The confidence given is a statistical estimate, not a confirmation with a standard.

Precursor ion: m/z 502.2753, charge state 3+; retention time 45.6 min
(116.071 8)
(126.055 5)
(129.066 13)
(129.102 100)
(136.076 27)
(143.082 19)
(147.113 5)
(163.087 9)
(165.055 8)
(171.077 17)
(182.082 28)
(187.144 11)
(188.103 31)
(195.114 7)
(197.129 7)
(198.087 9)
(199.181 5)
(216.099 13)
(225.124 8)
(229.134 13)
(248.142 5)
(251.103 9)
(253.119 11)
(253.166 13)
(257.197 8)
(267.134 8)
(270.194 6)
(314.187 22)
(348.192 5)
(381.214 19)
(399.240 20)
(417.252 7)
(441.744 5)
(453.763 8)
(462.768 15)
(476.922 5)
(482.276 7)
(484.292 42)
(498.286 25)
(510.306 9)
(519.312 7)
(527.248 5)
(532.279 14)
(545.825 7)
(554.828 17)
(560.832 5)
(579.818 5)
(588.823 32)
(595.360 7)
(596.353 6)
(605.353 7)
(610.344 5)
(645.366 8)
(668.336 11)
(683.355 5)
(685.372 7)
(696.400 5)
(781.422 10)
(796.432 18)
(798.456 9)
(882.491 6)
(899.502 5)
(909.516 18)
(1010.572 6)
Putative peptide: NTLIRPDGEKKAY
Estimated probability: 99%
Modified residues: none
Calculated mass: 1503.8045 Da
Explained intensity: 26%
Bonds covered: 7 of 12
Species: Homo sapiens
Observed mass: 1503.804 Da
Peak assignments:
588.823 y10^2
188.103 a2
182.082 y1
136.076 imm Y
381.214 y3
532.279 y9^2
216.099 b2
253.119 y2
198.087 b2-18
645.366 y11^2
482.276 internal IRPD
527.248 internal PDGEK
579.818 y10-18^2
348.192 y6^2

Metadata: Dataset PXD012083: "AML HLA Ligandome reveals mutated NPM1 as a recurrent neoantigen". The biological source of the sample is Homo sapiens. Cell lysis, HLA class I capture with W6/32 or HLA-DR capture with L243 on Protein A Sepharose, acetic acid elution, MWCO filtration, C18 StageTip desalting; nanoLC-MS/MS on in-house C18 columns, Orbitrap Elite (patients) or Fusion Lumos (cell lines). Proteolytic digestion was not part of the sample preparation. Fragmented by HCD.